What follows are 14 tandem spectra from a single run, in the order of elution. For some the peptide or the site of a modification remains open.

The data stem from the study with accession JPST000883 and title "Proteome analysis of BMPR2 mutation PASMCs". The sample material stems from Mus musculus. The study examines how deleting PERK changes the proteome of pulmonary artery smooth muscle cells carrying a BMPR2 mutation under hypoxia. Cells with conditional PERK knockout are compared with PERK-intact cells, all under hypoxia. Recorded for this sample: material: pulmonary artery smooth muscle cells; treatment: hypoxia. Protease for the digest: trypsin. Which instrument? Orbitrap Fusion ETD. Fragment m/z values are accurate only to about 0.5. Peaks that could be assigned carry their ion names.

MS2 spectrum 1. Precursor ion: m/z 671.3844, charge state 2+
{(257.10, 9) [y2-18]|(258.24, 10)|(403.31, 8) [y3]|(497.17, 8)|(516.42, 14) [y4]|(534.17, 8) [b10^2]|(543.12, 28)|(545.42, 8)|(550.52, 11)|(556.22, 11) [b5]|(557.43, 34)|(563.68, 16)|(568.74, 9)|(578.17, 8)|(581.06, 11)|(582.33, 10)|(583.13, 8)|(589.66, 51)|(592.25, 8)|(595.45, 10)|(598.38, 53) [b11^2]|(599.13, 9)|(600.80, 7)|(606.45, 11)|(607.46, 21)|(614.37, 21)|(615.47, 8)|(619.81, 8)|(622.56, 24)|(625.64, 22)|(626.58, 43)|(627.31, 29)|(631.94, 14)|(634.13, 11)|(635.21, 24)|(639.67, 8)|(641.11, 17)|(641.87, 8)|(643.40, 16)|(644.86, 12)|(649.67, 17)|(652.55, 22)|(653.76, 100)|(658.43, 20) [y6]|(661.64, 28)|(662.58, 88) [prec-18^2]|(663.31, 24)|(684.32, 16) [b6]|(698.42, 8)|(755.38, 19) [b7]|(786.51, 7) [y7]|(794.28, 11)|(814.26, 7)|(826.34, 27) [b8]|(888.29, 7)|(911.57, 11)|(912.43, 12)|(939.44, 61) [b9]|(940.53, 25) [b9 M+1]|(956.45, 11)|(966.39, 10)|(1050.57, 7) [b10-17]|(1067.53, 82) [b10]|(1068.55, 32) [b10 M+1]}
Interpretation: RAQAEQAALKQK
Probability correct: 0.99
Also possible: nothing close
Formula: C56H100N20O18
Mass error: +1.3 ppm
Protein match: Plectin (Plec, Q9QXS1)

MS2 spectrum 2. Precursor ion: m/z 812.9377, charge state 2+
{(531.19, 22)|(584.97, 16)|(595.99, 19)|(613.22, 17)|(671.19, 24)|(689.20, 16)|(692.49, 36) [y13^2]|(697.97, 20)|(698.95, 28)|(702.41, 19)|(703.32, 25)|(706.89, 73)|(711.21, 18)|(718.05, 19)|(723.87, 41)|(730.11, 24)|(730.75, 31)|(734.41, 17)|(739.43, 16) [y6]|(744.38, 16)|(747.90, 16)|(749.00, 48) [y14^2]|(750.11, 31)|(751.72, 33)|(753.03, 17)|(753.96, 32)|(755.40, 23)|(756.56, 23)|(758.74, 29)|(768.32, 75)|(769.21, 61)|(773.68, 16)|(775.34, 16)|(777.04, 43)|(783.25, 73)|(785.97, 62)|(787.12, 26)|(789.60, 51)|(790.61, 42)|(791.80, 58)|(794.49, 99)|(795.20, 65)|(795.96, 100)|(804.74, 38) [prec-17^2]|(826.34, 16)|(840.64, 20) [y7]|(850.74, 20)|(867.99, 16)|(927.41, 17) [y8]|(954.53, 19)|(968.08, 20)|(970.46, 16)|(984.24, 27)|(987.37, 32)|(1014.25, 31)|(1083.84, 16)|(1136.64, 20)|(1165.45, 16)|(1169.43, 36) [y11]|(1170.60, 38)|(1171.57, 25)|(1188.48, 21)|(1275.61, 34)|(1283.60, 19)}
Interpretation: KITIGQGSTEKGYSR
Probability correct: 0.90
Also possible: nothing close
Formula: C69H117N21O24
Mass error: +1.7 ppm
Protein match: Monofunctional C1-tetrahydrofolate synthase, mitochondrial (Mthfd1l, Q3V3R1)

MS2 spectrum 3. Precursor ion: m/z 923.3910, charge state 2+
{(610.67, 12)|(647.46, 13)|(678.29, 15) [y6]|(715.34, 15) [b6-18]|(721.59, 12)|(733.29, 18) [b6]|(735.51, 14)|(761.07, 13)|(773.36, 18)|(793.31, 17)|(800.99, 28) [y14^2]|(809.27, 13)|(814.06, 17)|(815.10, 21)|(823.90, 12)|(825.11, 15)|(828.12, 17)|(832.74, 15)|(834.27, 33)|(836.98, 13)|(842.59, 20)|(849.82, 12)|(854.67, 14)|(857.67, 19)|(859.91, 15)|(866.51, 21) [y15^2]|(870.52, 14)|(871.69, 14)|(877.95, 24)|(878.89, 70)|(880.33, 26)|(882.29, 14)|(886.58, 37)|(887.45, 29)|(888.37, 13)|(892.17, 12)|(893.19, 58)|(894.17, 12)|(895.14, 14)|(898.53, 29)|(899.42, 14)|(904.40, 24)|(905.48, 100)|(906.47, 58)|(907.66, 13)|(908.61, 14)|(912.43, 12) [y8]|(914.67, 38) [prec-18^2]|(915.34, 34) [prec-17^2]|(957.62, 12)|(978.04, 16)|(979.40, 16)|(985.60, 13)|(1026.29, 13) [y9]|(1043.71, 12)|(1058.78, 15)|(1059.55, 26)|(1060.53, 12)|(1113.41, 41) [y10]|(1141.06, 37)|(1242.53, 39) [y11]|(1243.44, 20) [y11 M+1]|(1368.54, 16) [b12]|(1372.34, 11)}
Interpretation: NMTEKESNSFAENGC(cam)K
Probability correct: 0.99
Also possible: nothing close
Formula: C73H116N22O30S2
Mass error: +0.3 ppm
Protein match: Lathosterol oxidase (Sc5d, O88822)

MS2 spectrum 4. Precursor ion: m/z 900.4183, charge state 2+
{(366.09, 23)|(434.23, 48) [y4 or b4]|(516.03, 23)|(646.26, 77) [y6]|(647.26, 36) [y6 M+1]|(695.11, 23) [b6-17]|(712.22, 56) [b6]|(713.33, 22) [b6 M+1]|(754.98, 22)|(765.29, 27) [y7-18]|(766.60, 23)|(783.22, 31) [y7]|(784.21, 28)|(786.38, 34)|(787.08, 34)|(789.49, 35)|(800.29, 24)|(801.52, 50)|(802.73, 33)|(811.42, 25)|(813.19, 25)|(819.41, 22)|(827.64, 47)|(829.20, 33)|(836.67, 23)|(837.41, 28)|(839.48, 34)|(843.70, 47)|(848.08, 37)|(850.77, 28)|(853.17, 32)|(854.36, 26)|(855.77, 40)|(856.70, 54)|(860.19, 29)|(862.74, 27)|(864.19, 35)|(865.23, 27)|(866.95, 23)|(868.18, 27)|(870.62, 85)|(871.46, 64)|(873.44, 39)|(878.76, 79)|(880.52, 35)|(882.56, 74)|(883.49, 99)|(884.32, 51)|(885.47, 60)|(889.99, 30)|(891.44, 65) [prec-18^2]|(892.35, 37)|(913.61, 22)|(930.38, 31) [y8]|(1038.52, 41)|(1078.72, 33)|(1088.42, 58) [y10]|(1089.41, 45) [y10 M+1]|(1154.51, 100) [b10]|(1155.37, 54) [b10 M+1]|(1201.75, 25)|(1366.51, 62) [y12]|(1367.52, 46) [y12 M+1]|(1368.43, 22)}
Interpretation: AKYAYDSAFHPDTGEK
Probability correct: 0.99
Also possible: nothing close
Formula: C81H114N20O27
Mass error: +3.2 ppm
Protein match: Sideroflexin-1 (Sfxn1, Q99JR1)

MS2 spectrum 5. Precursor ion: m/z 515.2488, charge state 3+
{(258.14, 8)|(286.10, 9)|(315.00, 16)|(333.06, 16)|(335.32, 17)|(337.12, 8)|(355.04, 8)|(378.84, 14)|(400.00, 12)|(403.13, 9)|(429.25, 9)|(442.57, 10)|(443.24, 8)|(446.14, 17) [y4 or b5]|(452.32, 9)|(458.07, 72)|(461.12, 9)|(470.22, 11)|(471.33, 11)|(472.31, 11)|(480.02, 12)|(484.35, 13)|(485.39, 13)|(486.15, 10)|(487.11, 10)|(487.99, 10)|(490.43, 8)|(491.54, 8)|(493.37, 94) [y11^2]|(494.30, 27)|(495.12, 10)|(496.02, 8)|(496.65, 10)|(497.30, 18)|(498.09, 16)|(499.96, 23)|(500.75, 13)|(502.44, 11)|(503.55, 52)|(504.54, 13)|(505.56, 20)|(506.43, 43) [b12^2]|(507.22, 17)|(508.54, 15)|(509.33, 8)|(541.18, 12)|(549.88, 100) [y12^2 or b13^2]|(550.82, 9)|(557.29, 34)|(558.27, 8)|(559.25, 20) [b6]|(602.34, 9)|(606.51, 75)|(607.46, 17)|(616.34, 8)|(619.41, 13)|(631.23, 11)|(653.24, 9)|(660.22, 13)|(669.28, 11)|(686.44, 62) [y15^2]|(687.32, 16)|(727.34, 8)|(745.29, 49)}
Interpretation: GDGSELLAGPGGSAAER
Probability correct: 0.30
Also possible: nothing close

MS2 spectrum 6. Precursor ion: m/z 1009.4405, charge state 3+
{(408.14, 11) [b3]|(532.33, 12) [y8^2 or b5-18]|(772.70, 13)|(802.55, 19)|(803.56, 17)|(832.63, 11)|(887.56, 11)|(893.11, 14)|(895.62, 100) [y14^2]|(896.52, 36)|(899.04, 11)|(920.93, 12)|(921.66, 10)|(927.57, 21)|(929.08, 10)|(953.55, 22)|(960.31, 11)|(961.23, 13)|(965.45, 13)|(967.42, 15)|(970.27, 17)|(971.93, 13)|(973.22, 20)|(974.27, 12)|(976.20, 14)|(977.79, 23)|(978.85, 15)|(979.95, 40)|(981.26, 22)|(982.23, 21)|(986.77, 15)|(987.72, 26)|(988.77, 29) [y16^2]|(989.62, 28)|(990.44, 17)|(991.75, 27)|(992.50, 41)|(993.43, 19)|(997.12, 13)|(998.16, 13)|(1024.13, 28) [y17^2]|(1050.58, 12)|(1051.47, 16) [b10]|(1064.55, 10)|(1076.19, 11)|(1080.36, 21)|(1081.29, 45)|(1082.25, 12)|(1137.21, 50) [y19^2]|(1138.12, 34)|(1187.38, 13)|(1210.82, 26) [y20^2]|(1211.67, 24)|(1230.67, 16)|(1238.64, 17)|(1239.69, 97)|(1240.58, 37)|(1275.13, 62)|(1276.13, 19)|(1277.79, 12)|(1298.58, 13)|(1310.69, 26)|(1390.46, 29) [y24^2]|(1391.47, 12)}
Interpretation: C(cam)SC(cam)AAGFLLAADGKHC(cam)EDVNEC(cam)ETRR
Probability correct: 0.90
Also possible: nothing close
Formula: C120H192N40O44S4
Mass error: +3.2 ppm
Protein match: Fibulin-2 (Fbln2, P37889)

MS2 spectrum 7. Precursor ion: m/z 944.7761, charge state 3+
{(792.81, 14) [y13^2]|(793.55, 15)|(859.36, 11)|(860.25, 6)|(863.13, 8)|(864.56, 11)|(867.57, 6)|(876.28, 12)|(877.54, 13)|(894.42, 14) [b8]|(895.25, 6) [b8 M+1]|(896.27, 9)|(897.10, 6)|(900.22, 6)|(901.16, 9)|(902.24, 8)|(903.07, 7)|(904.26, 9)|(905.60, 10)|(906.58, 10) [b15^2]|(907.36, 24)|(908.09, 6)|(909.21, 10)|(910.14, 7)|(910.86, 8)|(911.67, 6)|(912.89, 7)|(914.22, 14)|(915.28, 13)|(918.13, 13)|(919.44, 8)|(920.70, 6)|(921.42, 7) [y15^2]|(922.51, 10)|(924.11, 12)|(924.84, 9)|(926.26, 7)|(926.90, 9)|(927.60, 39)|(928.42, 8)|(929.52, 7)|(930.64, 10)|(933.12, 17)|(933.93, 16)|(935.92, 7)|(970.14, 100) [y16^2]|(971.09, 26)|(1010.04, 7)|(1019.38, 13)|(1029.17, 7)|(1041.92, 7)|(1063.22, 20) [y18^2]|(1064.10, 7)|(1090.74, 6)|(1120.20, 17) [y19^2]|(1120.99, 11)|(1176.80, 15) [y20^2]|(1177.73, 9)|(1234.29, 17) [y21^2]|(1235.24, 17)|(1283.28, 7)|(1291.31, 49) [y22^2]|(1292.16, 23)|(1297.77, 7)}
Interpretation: NHNDLNSVPQEPYRFSETAQQAMR
Probability correct: 0.90
Also possible: nothing close
Formula: C119H182N38O41S
Mass error: +0.7 ppm
Protein match: Lysosomal alpha-glucosidase (Gaa, P70699)

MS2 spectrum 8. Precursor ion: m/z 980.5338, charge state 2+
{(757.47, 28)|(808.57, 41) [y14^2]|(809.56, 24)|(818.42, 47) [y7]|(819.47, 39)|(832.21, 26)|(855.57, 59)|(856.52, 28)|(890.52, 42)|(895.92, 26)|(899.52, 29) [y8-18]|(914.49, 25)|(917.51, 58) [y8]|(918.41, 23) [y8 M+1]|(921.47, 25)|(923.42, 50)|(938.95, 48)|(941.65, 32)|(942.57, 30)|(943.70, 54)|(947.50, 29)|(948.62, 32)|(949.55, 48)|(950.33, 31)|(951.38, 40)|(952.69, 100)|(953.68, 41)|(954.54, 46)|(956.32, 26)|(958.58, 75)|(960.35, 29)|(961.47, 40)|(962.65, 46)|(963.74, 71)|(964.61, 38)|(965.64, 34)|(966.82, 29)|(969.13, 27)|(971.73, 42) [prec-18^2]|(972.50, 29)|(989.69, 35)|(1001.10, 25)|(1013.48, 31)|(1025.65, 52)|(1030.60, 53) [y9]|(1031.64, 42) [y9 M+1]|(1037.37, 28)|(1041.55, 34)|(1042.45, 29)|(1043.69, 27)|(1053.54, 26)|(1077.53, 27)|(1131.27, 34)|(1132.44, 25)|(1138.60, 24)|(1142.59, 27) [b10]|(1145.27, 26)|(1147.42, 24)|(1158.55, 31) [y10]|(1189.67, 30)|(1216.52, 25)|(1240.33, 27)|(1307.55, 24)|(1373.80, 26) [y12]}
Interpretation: NTEIENTKLVSEIQTLK
Probability correct: 0.90
Also possible: nothing close
Formula: C84H146N22O31
Mass error: +0.3 ppm
Protein match: Tax1-binding protein 1 homolog (Tax1bp1, Q3UKC1)

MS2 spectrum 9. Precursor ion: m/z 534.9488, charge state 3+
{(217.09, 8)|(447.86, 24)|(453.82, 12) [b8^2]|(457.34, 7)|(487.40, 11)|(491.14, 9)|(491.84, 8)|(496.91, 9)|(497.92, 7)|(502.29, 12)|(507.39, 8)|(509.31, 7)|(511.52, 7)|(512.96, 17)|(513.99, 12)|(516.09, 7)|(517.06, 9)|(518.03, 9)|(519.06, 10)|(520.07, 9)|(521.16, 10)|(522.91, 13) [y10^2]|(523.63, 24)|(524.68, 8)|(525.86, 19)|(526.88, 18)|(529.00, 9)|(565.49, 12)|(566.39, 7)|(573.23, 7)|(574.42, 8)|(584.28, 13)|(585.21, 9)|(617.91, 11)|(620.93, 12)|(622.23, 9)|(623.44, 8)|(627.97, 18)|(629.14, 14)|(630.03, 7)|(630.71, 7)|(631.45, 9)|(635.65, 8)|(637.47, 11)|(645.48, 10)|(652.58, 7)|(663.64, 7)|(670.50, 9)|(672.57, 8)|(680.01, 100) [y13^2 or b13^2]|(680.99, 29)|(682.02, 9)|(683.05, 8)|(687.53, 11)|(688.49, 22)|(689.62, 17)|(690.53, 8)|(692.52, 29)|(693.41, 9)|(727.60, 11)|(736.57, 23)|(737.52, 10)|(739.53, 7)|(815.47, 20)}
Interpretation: RSFPAM(ox)SLSPATPPK
Probability correct: 0.45
Also possible: nothing close

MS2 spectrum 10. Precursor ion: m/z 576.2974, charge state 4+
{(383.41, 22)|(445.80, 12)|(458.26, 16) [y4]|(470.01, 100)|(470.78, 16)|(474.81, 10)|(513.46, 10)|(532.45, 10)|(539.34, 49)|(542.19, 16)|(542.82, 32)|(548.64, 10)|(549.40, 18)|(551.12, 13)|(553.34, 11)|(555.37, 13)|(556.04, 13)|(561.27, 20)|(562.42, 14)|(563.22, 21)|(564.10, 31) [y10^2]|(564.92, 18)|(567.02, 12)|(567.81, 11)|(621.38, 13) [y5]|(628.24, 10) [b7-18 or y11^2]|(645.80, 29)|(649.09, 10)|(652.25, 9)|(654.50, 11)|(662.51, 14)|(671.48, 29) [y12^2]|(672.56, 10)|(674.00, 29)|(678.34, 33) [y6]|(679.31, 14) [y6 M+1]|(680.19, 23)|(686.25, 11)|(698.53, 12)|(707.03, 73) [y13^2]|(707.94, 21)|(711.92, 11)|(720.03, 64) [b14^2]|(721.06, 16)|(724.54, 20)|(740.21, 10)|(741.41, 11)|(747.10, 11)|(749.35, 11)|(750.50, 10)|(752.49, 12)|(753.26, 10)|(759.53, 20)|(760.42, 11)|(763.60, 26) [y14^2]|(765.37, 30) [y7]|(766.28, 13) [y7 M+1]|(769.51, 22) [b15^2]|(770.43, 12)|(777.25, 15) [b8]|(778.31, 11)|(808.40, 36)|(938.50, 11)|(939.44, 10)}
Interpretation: IDATSASMLASKFDVSGYPTIK
Probability correct: 0.99
Also possible: nothing close
Formula: C102H164N24O34S
Mass error: +1.8 ppm
Protein match: Protein disulfide-isomerase A4 (Pdia4, P08003)

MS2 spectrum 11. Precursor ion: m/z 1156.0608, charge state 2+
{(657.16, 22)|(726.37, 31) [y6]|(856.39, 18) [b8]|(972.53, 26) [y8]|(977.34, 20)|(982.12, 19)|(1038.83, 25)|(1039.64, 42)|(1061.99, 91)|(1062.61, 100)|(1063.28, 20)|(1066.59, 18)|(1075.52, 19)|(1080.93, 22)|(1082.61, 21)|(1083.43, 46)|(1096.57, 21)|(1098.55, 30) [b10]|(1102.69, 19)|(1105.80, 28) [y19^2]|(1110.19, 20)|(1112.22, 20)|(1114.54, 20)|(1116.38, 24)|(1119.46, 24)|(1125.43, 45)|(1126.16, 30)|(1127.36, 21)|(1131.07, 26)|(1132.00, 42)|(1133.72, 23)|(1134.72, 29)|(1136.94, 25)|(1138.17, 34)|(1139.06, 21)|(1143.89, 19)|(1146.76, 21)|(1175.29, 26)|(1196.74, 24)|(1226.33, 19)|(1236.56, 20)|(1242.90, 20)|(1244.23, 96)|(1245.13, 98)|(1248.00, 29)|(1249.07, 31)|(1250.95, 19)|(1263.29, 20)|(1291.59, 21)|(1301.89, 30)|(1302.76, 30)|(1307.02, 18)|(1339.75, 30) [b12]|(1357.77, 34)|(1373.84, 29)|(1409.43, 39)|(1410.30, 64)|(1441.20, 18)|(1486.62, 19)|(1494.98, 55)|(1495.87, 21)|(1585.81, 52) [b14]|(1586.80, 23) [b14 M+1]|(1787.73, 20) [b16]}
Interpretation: TTTRVPAELEQIMDSDTFEK
Probability correct: 0.90
Also possible: nothing close
Formula: C98H159N25O37S
Mass error: +0.9 ppm
Protein match: CAAX prenyl protease 1 homolog (Zmpste24, Q80W54)

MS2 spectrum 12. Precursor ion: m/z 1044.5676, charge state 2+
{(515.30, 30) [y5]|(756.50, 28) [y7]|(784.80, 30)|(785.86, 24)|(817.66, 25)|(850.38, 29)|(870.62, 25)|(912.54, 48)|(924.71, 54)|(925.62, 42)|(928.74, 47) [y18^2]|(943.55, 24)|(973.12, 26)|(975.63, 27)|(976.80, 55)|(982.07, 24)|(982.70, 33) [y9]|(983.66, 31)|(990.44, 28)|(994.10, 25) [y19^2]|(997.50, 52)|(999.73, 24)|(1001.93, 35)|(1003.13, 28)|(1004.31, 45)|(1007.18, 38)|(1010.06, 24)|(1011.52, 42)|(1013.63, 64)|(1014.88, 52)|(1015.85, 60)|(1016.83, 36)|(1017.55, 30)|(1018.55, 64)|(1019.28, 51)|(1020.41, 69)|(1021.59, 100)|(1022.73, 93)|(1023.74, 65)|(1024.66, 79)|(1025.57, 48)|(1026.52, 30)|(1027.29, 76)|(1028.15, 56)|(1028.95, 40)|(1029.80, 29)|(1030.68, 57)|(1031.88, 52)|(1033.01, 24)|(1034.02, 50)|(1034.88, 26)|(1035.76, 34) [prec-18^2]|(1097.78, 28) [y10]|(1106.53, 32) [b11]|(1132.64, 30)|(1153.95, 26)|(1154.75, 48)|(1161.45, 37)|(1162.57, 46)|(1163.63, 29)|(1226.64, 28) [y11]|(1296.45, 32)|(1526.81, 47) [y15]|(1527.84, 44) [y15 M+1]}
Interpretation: TMTEVGGSVEDLILKGPITK
Probability correct: 0.90
Also possible: nothing close
Formula: C91H158N22O31S
Mass error: +1.1 ppm
Protein match: Cathepsin D (Ctsd, P18242)

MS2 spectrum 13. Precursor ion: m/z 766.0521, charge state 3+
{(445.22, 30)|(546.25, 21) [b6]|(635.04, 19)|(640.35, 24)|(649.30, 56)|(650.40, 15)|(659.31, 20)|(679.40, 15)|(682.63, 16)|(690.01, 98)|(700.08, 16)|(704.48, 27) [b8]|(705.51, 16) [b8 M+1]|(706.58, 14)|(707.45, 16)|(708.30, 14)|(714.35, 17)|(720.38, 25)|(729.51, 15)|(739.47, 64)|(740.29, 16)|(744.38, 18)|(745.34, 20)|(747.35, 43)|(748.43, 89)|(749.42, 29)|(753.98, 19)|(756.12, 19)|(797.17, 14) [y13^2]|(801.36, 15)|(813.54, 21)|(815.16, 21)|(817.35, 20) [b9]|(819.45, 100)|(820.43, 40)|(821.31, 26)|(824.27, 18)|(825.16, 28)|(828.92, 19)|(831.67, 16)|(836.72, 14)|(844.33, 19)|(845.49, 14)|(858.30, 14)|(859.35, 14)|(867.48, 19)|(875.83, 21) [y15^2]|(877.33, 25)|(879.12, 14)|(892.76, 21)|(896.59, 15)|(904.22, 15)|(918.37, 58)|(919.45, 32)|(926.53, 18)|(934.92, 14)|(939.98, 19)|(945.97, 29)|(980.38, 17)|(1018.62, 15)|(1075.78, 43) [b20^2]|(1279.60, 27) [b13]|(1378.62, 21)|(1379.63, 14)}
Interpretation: TSATKGTGLDEAM(ox)EWLVETLK
Probability correct: 0.95
Also possible: nothing close
Formula: C99H162N24O36S
Mass error: +1.8 ppm
Protein match: ADP-ribosylation factor-like protein 1 (Arl1, P61211)

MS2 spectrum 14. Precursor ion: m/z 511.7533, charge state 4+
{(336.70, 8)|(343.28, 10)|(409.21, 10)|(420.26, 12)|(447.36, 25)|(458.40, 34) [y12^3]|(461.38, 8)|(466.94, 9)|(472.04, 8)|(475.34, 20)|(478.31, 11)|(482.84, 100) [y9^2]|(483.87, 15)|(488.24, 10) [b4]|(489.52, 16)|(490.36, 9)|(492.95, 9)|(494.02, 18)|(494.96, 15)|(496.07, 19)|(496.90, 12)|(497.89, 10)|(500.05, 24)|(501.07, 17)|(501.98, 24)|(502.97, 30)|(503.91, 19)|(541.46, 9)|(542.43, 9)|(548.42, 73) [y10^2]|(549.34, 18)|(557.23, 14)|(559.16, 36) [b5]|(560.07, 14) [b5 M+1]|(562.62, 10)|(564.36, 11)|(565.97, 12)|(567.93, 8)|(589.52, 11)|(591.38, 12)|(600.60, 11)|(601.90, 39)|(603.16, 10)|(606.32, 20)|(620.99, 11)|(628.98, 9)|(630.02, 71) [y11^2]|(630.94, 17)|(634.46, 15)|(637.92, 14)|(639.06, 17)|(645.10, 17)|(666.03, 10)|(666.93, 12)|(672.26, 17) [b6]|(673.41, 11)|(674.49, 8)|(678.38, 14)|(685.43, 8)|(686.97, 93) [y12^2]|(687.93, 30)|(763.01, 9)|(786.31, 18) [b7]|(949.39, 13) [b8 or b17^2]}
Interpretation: LNMEAINYMAADGDFKIK
Probability correct: 0.99
Also possible: nothing close
Formula: C90H142N22O28S2
Mass error: +1.7 ppm
Protein match: Galectin-1 (Lgals1, P16045)